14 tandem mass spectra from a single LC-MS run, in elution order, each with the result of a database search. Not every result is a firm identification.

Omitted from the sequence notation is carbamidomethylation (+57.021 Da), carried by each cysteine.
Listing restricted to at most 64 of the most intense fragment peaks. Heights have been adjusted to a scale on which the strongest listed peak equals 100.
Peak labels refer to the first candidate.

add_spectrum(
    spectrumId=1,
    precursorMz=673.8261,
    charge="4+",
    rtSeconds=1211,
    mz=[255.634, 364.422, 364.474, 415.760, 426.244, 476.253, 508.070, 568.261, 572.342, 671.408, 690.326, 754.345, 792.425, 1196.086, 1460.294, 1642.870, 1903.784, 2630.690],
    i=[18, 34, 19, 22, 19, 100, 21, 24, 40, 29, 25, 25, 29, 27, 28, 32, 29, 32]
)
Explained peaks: 476.253: y4, 792.425: y7, 754.345: y13++, 572.342: b5, 671.408: b6
Likeliest peptide: KKSLDVQSANNDEQNNDSTKPMTK
Confidence: toss-up, 60%
Alternatives: -

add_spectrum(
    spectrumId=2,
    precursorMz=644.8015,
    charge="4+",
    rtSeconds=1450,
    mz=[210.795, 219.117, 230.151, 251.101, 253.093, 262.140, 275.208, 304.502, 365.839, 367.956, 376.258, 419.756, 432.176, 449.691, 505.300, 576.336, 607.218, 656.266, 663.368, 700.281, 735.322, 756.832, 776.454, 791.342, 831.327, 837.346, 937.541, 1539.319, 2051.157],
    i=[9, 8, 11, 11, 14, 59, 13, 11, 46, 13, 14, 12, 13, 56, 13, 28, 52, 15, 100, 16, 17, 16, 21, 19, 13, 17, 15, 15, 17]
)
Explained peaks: 275.208: y2, 376.258: y3, 505.300: y4, 576.336: y5, 663.368: y6, 776.454: y7, 756.832: b13++
Likeliest peptide: SSQQEESKEHNDLCQLSAETKK
Confidence: very likely, 90%
Alternatives: -
Error: -2.0 ppm
Protein: Coilin (COIL, Q8RWK8)
Residues: 234-255

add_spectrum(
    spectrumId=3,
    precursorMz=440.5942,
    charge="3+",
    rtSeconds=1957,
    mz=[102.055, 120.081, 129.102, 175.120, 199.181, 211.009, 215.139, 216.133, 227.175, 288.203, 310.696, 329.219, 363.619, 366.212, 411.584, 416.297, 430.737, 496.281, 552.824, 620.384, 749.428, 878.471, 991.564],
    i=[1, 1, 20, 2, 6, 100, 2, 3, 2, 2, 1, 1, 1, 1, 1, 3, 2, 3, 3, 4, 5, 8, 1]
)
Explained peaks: 175.120: y1, 288.203: y2, 416.297: y3, 620.384: y5, 310.696: y5++, 749.428: y6, 878.471: y7, 991.564: y8, 496.281: y8++, 552.824: y9++, 411.584: y10+++, 216.133: b2, 329.219: b3, 366.212: y6-H2O++, 430.737: y7-H2O++, 102.055: imm E, 120.081: imm F
Likeliest peptide: SKLIEEGFKIR
Confidence: near certain, 99%
Alternatives: -
Error: -0.1 ppm

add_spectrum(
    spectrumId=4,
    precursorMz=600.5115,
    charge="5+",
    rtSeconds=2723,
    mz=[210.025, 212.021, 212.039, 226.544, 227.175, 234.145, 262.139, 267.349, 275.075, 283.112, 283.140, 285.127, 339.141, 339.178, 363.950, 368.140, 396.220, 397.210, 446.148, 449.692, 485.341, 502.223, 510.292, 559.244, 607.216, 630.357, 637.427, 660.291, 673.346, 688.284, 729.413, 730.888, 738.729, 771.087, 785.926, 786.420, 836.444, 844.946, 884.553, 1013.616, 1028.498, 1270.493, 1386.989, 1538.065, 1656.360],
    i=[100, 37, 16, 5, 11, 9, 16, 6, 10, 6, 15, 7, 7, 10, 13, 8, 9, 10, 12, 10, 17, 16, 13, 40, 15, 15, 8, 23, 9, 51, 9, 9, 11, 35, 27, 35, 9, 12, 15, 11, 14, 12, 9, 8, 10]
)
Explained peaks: 234.145: y2, 397.210: y3, 510.292: y4, 1028.498: y9, 844.946: y15++, 738.729: y20+++, 771.087: y21+++, 502.223: b4, 559.244: b5, 688.284: b6, 836.444: y7-H2O, 660.291: a6, 283.140: int PGQ, 396.220: int PGQI
Likeliest peptide: SREEGEPGQIVKIEAPIHSSNVMLYSK
Confidence: very likely, 90%
Alternatives: -
Error: -0.6 ppm

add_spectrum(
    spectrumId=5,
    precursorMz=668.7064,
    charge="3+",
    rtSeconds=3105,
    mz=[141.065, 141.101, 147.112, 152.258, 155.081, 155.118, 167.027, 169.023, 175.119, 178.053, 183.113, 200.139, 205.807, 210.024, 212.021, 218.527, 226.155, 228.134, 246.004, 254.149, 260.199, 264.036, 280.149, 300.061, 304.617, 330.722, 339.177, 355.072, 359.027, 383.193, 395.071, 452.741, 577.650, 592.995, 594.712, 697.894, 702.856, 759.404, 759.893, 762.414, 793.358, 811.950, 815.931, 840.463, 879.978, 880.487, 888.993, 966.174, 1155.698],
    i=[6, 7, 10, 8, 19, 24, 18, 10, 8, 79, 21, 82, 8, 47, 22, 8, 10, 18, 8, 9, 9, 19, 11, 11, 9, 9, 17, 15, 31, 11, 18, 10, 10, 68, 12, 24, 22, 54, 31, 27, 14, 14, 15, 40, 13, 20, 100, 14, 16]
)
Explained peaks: 147.112: y1, 260.199: y2, 697.894: y11++, 762.414: y12++, 811.950: y13++, 840.463: y14++, 888.993: y15++, 592.995: y15+++, 228.134: b2, 702.856: b12++, 759.404: b13++, 879.978: y15-H2O++, 880.487: y15-NH3++, 200.139: a2, 254.149: int PGV, 383.193: int PGVE
Likeliest peptide: NLPGVELCHVERLNLLK
Confidence: near certain, 99%
Alternatives: -
Error: -0.6 ppm

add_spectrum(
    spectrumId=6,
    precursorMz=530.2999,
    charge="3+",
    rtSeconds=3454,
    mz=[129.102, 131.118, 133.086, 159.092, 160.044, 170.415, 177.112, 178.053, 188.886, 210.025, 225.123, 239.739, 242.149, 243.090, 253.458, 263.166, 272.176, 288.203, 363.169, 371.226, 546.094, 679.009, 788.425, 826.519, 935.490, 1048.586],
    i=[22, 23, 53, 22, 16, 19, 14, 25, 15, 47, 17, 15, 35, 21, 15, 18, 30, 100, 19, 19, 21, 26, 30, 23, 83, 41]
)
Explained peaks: 288.203: y2, 788.425: y6, 935.490: y7, 1048.586: y8, 242.149: b2, 225.123: b2-NH3, 159.092: imm W
Likeliest peptide: IQIWLFEQKDLR
Confidence: very likely, 90%
Alternatives: -
Error: +0.4 ppm

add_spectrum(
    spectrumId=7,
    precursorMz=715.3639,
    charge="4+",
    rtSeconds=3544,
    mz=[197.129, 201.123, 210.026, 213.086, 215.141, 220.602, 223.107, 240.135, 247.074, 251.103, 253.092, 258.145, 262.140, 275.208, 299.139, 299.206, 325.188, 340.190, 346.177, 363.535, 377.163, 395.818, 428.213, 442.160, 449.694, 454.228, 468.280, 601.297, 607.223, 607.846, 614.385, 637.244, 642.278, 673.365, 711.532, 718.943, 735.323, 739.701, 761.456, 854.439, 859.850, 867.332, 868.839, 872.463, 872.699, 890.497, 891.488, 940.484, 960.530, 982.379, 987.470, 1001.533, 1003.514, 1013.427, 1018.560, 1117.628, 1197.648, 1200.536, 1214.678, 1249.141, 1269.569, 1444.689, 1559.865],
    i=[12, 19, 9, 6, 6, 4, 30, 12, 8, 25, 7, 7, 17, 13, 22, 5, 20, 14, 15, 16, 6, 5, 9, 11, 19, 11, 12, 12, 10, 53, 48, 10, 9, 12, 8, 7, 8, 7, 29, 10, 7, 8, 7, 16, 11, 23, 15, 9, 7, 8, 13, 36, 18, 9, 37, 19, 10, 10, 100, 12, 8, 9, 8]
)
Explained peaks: 275.208: y2, 614.385: y5, 761.456: y6, 890.497: y7, 1018.560: y8, 340.190: y8+++, 1117.628: y9, 1214.678: y10, 607.846: y10++, 673.365: y11++, 1559.865: y13, 201.123: b2, 642.278: b5, 1200.536: b10, 1001.533: y8-NH3, 1197.648: y10-NH3, 346.177: b3-H2O, 197.129: int PV, 213.086: int DP, 215.141: int TL, 223.107: int SY-CO, 240.135: int EK-H2O, 251.103: int SY, 258.145: int EK, 325.188: int PVQ, 428.213: int PDSK, 442.160: int YYD, 454.228: int PVQE, 468.280: int PIEK, 601.297: int PVQEF
Likeliest peptide: ISYYDPDSKMVTLMPVQEFPIEKK
Confidence: near certain, 99%
Alternatives: -
Error: -0.6 ppm
Protein: Coilin (COIL, Q8RWK8)
Residues: 449-472

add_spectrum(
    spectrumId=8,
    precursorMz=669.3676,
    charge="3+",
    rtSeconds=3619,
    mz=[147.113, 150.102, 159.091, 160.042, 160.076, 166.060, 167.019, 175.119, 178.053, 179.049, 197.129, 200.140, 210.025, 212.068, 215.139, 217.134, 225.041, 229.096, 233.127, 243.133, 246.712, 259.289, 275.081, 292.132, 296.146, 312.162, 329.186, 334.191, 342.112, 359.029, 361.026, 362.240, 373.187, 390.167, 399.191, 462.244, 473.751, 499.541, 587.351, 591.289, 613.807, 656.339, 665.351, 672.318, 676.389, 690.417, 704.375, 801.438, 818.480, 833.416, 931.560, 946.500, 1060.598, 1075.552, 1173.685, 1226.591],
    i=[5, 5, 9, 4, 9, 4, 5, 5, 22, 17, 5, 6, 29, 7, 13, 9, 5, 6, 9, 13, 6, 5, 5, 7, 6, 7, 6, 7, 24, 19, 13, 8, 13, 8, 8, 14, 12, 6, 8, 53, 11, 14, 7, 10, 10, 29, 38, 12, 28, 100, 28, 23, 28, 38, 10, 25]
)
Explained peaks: 175.119: y1, 833.416: y8, 946.500: y9, 473.751: y9++, 1060.598: b8, 1173.685: b9, 587.351: b9++, 801.438: b14++, 159.091: imm W
Likeliest peptide: YVVSLWRRLSNVAGETR
Confidence: likely, 75%
Alternatives: -

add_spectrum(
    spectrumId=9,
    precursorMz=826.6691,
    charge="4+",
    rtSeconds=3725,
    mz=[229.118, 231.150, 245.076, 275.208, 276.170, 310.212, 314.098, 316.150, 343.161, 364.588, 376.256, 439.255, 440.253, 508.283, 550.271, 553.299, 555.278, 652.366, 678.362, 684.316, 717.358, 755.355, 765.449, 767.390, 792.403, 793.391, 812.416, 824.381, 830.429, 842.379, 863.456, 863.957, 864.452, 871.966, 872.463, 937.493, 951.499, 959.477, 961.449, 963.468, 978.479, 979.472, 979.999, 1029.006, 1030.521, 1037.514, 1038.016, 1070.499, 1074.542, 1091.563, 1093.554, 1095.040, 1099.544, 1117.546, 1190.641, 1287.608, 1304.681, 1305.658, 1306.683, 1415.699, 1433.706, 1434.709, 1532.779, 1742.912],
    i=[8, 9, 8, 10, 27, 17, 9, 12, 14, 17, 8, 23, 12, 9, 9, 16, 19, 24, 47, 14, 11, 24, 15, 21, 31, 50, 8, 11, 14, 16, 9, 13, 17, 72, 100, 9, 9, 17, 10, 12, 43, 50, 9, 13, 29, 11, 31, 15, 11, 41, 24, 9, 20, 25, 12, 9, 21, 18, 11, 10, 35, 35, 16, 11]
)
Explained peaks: 275.208: y2, 376.256: y3, 678.362: y6, 792.403: y7, 978.479: y8, 1091.563: y9, 1190.641: y10, 1304.681: y11, 1433.706: y12, 717.358: y12++, 1532.779: y13, 1742.912: y15, 871.966: y15++, 979.999: y17++, 1037.514: y18++, 276.170: b2, 830.429: b8, 959.477: b9, 1030.521: b10, 1117.546: b11, 961.449: y8-NH3, 1074.542: y9-NH3, 1415.699: y12-H2O, 863.456: y15-NH3++, 1029.006: y18-NH3++, 812.416: b8-H2O, 1099.544: b11-H2O, 550.271: b11-H2O++, 229.118: int LD, 245.076: int DE, 310.212: int PLV, 316.150: int SLD, 343.161: int VEN, 439.255: int EPLV, 553.299: int PLVEN, 555.278: int PLAGTD, 652.366: int PLVENV, 863.957: y15-NH3++ 13C, 864.452: y15-NH3++ 13C2, 872.463: y15++ 13C, 1434.709: y12 13C
Likeliest peptide: FKPLAGTDEASLDSEPLVENVLWNGNMTKK
Confidence: near certain, 99%
Alternatives: -
Error: -0.6 ppm
Protein: Coilin (COIL, Q8RWK8)
Residues: 340-369

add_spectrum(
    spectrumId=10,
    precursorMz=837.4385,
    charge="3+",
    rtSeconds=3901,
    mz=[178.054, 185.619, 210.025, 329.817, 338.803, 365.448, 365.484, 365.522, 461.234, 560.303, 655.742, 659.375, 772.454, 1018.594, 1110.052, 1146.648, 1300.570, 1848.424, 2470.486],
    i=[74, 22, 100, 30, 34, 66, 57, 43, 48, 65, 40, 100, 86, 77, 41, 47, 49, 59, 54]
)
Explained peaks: 461.234: y4, 560.303: y5, 659.375: y6, 772.454: y7, 1018.594: y9, 1146.648: y11
Likeliest peptide: GKNLASYTPSVDMGAFVIVVNAEK
Confidence: very likely, 90%
Alternatives: -
Error: +2.0 ppm
Protein: Large ribosomal subunit protein uL13c (RPL13, Q9SYL9)
Residues: 128-151

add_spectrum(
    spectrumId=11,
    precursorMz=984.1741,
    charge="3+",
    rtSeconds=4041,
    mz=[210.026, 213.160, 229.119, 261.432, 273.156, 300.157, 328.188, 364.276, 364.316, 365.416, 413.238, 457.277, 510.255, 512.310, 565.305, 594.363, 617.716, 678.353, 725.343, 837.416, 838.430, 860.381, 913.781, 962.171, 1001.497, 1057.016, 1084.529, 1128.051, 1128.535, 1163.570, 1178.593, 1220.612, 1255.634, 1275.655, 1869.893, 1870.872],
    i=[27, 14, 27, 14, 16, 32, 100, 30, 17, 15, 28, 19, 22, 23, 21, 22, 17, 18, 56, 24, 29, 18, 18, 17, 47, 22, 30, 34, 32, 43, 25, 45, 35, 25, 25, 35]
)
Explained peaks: 510.255: y4, 725.343: y6, 838.430: y7, 1001.497: y8, 565.305: y9++, 1084.529: y18++, 1128.051: y19++, 1163.570: y20++, 1255.634: y22++, 213.160: b2, 328.188: b3, 512.310: b5, 229.119: int DL, 273.156: int SGK, 300.157: int DLA, 413.238: int DLAL
Likeliest peptide: LVDLALASGKIYEDEGFKYISQSFEK
Confidence: very likely, 90%
Alternatives: -
Error: -0.2 ppm

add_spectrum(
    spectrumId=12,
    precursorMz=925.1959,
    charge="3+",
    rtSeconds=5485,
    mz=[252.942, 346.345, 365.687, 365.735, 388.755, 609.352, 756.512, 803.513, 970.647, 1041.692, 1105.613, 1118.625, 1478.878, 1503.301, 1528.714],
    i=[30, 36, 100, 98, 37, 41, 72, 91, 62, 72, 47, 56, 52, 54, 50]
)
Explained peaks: 756.512: y6, 970.647: y8, 1041.692: y9, 803.513: b7, 1118.625: b10, 609.352: b11++
Likeliest peptide: (pyro)-QRPLLIVAEDVESDALATLILNKLR
Confidence: very likely, 90%
Alternatives: -
Error: -3.3 ppm

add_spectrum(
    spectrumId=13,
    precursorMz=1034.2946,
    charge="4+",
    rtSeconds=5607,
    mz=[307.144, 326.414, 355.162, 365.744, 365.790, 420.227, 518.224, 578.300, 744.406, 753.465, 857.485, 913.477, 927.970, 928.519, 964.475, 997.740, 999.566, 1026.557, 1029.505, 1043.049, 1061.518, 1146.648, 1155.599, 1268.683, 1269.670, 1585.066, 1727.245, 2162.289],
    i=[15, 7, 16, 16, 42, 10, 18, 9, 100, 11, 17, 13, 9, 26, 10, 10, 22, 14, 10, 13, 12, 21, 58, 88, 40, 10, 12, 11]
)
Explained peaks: 307.144: y2, 420.227: y3, 744.406: y6, 857.485: y7, 928.519: y8, 999.566: y9, 1146.648: y10, 913.477: b8, 1026.557: b9, 1155.599: b10, 578.300: b10++, 1268.683: b11, 1043.049: b18++, 927.970: b16-H2O++, 355.162: int PQE, 518.224: int PQEY
Likeliest peptide: AESDLRQLLEIPQEYSVLFLQGGATTQFAALPLNLCK
Confidence: very likely, 90%
Alternatives: -
Error: -0.3 ppm

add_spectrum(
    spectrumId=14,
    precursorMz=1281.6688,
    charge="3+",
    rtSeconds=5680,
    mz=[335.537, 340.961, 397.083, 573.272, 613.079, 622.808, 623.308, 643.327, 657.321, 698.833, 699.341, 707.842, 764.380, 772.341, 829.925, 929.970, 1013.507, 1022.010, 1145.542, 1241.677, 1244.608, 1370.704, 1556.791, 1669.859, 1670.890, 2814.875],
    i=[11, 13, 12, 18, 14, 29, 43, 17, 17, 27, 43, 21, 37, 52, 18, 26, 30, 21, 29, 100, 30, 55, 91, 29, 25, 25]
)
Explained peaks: 1241.677: y12, 1370.704: y13, 1556.791: y14, 1669.859: y15, 657.321: b6, 772.341: b7, 1145.542: b10, 573.272: b10++, 1244.608: b11, 622.808: b11++, 829.925: b15++, 929.970: b17++, 707.842: b13-H2O++, 764.380: b14-H2O++, 1022.010: b19-H2O++, 623.308: b11++ 13C
Likeliest peptide: RPASNMDPYIVTSLLAETTLLWEPTLEAEALAAQK
Confidence: very likely, 90%
Alternatives: -
Error: +0.9 ppm

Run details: organism=Arabidopsis thaliana. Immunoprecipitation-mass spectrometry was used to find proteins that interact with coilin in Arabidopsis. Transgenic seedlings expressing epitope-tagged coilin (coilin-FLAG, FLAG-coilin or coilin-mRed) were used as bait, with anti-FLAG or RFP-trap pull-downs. Conditions of this sample: strain: Col-0; material: seedlings; time: 2 weeks old. Cleavage enzyme: trypsin. Acquisition details: instrument Q Exactive, fragmentation HCD.